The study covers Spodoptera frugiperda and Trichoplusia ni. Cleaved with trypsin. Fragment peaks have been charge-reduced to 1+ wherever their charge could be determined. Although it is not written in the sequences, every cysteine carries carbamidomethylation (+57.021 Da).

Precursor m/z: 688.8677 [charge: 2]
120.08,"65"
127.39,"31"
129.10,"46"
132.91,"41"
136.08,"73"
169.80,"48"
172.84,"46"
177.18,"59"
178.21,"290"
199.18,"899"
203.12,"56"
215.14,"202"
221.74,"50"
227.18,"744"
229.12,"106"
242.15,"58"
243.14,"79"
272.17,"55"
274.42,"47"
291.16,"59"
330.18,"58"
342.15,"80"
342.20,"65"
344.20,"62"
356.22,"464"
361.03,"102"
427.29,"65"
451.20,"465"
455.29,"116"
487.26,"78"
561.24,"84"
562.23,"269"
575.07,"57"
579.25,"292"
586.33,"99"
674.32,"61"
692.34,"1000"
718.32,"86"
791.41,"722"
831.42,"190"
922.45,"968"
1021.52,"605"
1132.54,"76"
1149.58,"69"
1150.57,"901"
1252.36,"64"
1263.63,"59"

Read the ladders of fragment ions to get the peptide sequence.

Precursor neutral mass is 1375.721 Da (m/z 688.8677, charge state 2+).

y ladder, starting at 19.018 for water plus a proton, read from the C-terminus:
y 291.16: +272.14 = a gap of unknown composition
y 451.20: +160.04 = C(+57.02)
y 579.25: +128.05 = Q
y 692.34: +113.09 = L/I
y 791.41: +99.07 = V
y 922.45: +131.04 = M
y 1021.52: +99.07 = V
y 1150.57: +129.05 = E
From the last y ion to the intact peptide (MH+): 226.16 = perhaps L/I + L/I

b-ion series, N-terminus onward, starting at 1.007 (a proton):
b2 227.18: +226.17 = perhaps L/I + L/I
b3 356.22: +129.04 = E
b4 455.29: +99.07 = V
b5 586.33: +131.04 = M

From these steps alone: [226.17]EVMVLQC[272.14]. L stands for leucine or isoleucine, which have the same mass.

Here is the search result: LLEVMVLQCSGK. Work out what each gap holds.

226.17 = LL (calculated 226.168)
272.14 = SGK (calculated 272.148)
Peptide mass: 1375.720 Da (calculated).

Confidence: 0.99
Fragment assignments:
mz,ion
692.34,y6
922.45,y8
1150.57,y10
199.18,a2
227.18,b2
791.41,y7
1021.52,y9
451.20,y4
356.22,b3
579.25,y5
562.23,y5-NH3
215.14,LE-CO internal
455.29,b4
229.12,EV internal
586.33,b5
561.24,y5-H2O
243.14,LE internal
427.29,a4
342.20,LEV internal
344.20,MVL internal
674.32,y6-H2O
291.16,y3
1263.63,y11
242.15,LQ internal
330.18,VMV internal
129.10,y1-H2O